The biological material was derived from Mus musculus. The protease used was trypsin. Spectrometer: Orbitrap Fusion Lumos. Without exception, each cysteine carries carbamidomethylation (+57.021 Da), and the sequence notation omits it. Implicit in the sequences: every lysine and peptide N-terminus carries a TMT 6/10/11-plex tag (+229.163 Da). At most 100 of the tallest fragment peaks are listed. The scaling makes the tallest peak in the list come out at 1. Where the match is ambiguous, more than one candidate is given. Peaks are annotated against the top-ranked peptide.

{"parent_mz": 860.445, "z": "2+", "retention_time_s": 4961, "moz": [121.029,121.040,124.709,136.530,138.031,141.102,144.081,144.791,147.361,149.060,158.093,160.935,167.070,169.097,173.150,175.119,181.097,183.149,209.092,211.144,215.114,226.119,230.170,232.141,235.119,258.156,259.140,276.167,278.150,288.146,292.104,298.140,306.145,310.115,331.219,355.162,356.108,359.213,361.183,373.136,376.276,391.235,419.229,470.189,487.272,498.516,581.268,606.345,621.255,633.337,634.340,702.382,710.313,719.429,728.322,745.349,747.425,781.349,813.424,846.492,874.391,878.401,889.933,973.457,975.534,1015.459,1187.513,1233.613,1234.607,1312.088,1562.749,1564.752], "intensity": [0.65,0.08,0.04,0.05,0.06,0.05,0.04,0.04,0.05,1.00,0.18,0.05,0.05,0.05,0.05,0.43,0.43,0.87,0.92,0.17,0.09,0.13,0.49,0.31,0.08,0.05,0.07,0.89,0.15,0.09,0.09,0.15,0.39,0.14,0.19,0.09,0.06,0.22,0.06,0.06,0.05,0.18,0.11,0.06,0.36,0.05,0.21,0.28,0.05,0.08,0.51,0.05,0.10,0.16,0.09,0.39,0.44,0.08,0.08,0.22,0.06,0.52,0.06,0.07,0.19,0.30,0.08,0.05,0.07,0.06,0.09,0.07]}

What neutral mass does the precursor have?
First m/z − 1.00728, then × 2: 1718.875 Da.

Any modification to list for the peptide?
The answer is no.

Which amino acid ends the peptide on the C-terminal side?
Arginine, symbol R.

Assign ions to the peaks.
y1 at 175.119 | y2 at 276.167 | y6 at 745.349 | y7 at 874.391 | y8 at 973.457 | y10 at 1233.613 | b1 at 359.213 | b2 at 487.272 | b3 at 634.340 | b4 at 747.425 | b5 at 846.492 | b6 at 975.534 | y1-NH3 at 158.093 | y2-H2O at 258.156 | y2-NH3 at 259.140 | y6-NH3 at 728.322 | a1 at 331.219 | a3 at 606.345 | a4 at 719.429 | internal EPQ at 355.162 | internal QED at 373.136 | internal PQED at 470.189 | whole tag at 230.170 | y10 isotope at 1234.607

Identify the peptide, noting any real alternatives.
EQFLVEPQEDTR, 0.99

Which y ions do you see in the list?
y1, y2, y6, y7, y8 and y10.

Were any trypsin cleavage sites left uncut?
There are none.

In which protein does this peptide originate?
Ubiquitin carboxyl-terminal hydrolase 11 (Usp11, Q99K46), residues 179 to 190.